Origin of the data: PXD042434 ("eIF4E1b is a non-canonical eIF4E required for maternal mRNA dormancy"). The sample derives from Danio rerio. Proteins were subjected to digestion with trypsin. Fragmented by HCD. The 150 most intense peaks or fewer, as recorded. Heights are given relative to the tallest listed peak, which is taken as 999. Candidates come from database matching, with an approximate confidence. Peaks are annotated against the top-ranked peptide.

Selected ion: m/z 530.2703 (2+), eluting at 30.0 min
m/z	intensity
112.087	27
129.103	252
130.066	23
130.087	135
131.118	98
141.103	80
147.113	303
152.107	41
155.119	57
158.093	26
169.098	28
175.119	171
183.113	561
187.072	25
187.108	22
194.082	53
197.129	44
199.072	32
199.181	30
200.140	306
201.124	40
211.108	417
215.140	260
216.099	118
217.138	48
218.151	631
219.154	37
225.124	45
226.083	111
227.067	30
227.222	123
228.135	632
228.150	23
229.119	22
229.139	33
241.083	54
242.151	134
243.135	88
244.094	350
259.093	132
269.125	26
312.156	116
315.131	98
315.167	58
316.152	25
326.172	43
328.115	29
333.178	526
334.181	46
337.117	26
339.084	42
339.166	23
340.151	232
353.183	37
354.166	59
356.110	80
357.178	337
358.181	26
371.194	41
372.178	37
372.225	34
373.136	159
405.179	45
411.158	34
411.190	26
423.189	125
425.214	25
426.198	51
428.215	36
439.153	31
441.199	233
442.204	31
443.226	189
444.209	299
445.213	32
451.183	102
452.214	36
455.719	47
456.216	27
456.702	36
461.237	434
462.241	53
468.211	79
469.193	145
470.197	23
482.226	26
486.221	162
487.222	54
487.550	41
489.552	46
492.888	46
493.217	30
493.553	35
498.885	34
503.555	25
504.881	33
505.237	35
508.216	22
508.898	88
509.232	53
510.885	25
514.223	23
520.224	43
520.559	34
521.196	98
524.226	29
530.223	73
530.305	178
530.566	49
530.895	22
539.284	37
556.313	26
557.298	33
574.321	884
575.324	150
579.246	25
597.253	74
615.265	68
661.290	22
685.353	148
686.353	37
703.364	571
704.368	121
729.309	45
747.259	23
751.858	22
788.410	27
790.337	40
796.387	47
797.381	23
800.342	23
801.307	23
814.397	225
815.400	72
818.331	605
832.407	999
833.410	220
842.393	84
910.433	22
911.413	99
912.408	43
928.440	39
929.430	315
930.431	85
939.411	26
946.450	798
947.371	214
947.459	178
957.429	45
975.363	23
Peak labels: 129.103 [y1-H2O], 130.087 [y1-NH3], 147.113 [y1], 187.072 [int(DA)], 200.140 [a2], 201.124 [y2-NH3], 211.108 [b2-NH3], 215.140 [int(EL-CO)], 216.099 [int(NE-CO)], 218.151 [y2], 219.154 [y2 iso1], 225.124 [int(EL-H2O)], 226.083 [int(NE-H2O)], 228.135 [b2], 229.139 [b2 iso1], 241.083 [int(EE-H2O)], 242.151 [int(LQ)], 243.135 [int(EL)], 244.094 [int(NE)], 259.093 [int(EE)], 315.131 [int(QDA)], 315.167 [y3-H2O], 316.152 [y3-NH3], 333.178 [y3], 334.181 [y3 iso1], 339.166 [b3-H2O], 340.151 [b3-NH3], 353.183 [int(ELQ-H2O)], 354.166 [int(EEL-H2O)], 357.178 [b3], 358.181 [b3 iso1], 371.194 [int(ELQ)], 372.178 [int(EEL)], 373.136 [int(NEE)], 428.215 [int(LQDA)], 443.226 [y4-H2O], 444.209 [y4-NH3], 445.213 [y4-NH3 iso1], 461.237 [y4], 462.241 [y4 iso1], 468.211 [b4-H2O], 469.193 [b4-NH3], 470.197 [b4-NH3 iso1], 486.221 [b4], 487.222 [b4 iso1], 556.313 [y5-H2O], 557.298 [y5-NH3], 574.321 [y5], 575.324 [y5 iso1], 685.353 [y6-H2O], 686.353 [y6-H2O iso1], 703.364 [y6], 704.368 [y6 iso1], 814.397 [y7-H2O], 815.400 [y7-H2O iso1], 832.407 [y7], 833.410 [y7 iso1], 842.393 [b7], 928.440 [y8-H2O], 929.430 [y8-NH3], 930.431 [y8-NH3 iso1], 946.450 [y8], 947.459 [y8 iso1]
Interpretation: LNEELQDAK
Confidence: 99%
Chemical formula: C44H74N12O18
Theoretical neutral mass: 1058.5244 Da
Backbone bonds with an ion: 8 of 8
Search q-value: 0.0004
Species: Danio rerio
Measured neutral mass: 1058.526 Da
Residues the ladder does not order: none